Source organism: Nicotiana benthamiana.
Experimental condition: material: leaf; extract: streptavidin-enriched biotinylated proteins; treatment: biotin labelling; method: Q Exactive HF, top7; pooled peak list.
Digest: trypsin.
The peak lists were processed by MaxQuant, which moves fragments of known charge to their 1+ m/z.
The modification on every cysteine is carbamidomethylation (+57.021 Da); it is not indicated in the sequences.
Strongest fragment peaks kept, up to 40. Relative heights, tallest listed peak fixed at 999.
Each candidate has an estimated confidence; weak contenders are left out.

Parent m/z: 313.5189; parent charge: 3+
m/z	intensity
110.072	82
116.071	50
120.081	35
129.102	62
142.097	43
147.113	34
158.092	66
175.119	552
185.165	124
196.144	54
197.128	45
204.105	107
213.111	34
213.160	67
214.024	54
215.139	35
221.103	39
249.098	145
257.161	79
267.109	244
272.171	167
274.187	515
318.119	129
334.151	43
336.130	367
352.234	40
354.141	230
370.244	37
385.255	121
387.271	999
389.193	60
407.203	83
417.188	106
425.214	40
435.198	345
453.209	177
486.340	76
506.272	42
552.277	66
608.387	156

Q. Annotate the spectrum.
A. {"175.119": "y1", "274.187": "y2", "387.271": "y3", "486.340": "y4", "267.109": "b2", "354.141": "b3", "453.209": "b4", "552.277": "b5", "158.092": "y1-NH3", "257.161": "y2-NH3", "370.244": "y3-NH3", "249.098": "b2-H2O", "336.130": "b3-H2O", "435.198": "b4-H2O", "425.214": "a4", "185.165": "internal-VL-CO", "213.160": "internal-VL", "110.072": "immonium H"}

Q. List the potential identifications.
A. EHSVVLVR
Est. probability: 99%
Other contenders: none in contention